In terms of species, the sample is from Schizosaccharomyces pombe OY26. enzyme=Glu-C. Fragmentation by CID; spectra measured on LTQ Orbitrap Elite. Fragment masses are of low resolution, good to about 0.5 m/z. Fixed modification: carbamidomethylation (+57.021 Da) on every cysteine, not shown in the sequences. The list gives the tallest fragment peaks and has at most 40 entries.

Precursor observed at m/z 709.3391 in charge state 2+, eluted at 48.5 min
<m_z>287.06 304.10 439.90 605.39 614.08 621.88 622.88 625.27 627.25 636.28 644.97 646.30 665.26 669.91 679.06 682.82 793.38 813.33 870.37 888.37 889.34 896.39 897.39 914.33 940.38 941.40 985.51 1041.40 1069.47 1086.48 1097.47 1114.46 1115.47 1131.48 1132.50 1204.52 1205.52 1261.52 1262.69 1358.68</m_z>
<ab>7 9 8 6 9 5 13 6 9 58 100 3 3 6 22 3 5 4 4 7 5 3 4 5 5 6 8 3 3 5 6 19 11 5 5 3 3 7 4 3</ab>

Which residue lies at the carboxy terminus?
E, that is, glutamate.

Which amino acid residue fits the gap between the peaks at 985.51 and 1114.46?
Subtraction gives 128.95, which matches the residue mass of glutamate (E) (129.04).

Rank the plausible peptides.
RGYTFSTTAERE - confident, 99%

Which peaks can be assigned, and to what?
287.06 y2-NH3, 304.10 y2, 605.39 y5, 625.27 b5, 627.25 b11-NH3²⁺ or b11-H2O²⁺, 636.28 b11²⁺, 793.38 y7, 813.33 b7, 896.39 b8-H2O, 897.39 b8-NH3, 914.33 b8, 940.38 y8, 985.51 b9, 1041.40 y9, 1086.48 a10, 1097.47 b10-NH3, 1114.46 b10, 1115.47 b10 iso1, 1204.52 y10, 1261.52 y11, 1262.69 y11 iso1

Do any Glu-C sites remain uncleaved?
Total missed: 1 (after E10).